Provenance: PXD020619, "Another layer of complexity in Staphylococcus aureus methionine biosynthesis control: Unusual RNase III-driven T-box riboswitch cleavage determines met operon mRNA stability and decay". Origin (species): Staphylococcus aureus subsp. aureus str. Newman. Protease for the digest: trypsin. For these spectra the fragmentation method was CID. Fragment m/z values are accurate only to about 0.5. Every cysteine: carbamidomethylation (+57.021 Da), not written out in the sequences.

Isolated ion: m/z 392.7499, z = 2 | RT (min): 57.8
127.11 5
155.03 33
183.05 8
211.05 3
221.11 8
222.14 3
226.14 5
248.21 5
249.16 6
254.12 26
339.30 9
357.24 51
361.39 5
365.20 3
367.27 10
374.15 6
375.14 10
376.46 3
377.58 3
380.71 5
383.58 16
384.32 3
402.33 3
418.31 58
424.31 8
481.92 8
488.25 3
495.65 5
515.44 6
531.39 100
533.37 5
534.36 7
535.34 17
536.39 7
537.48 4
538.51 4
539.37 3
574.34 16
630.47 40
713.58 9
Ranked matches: no reliable match
Observed mass: 783.485 Da